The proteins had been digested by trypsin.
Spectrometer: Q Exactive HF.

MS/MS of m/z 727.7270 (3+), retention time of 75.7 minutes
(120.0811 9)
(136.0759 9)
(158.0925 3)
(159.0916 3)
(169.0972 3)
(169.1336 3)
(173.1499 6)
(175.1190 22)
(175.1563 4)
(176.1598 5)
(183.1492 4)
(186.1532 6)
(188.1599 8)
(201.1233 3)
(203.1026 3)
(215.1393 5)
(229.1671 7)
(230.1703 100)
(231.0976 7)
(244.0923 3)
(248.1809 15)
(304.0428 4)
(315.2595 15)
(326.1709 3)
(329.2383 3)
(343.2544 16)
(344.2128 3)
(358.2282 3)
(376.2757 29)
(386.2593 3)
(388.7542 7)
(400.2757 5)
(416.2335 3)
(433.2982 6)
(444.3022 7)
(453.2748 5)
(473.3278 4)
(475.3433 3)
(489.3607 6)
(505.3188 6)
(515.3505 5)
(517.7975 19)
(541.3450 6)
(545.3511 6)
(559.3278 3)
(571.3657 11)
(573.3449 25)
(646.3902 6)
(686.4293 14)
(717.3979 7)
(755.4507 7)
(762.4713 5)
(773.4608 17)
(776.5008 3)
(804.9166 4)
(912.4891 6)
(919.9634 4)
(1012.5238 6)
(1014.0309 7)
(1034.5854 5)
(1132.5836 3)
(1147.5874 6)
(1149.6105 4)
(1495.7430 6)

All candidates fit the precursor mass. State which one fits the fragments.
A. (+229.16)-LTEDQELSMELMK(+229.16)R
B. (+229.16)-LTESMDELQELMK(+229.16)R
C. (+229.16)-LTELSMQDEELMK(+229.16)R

C, which is (+229.16)-LTELSMQDEELMK(+229.16)R. Matched ions (b and y): 9 for A, 9 for B and 16 for C.

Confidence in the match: confident
Peak labels: 230.1703 is tag ion | 573.3449 is b3 | 175.1190 is y1 | 517.7975 is y6^2 | 773.4608 is b5 | 343.2544 is b1 | 315.2595 is a1 | 686.4293 is b4 | 755.4507 is b5-H2O | 388.7542 is y4^2 | 444.3022 is b2 | 545.3511 is a3 | 646.3902 is y3-NH3 | 1147.5874 is b8 | 1495.7430 is y10 | 453.2748 is y5^2 | 1034.5854 is y6 | 515.3505 is y2-NH3 | 1149.6105 is y7 | 804.9166 is y11^2 | 919.9634 is y13^2 | 158.0925 is y1-NH3 | 1132.5836 is y7-NH3 | 776.5008 is y4